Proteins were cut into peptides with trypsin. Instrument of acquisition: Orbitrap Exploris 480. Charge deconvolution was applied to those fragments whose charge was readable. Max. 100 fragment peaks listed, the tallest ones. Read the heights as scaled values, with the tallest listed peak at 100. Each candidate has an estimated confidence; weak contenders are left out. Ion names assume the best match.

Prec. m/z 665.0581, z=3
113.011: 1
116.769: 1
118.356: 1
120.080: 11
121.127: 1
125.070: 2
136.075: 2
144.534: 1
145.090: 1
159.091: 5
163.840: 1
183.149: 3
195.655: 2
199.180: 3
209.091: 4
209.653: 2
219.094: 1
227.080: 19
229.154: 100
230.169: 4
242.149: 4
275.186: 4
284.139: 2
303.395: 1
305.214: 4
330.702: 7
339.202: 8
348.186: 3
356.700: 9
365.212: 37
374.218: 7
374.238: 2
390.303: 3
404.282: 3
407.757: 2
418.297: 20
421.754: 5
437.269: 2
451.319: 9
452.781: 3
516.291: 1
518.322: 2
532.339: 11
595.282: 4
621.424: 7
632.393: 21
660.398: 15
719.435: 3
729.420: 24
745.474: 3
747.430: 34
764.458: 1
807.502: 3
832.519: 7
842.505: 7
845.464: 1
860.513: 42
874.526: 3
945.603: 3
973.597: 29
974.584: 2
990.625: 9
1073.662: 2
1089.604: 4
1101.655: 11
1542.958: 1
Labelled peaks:
451.319  y1
621.424  y3
807.502  y4
452.781  y5++
404.282  b1
632.393  b3
745.474  b4
974.584  b6
1089.604  b7
159.091  Imm-W
305.214  intact tag
Ranking: {"[+304.2071]-VLDIQTDPWGIK[+304.2071]": "90%"}
Modified residues: a TMTpro tag on the N-terminus and a TMTpro tag on K12 | Molecular formula: C80[13C]14H151N17[15N]4O25 | Theoretical neutral mass: 1992.1541 Da | Precursor error: -0.8 ppm | Intensity explained: 11% | Bonds covered: 8 of 11 | Observed mass: 1992.152 Da | Stretches of unproven order: L2-D3, Q5-T6, G10-I11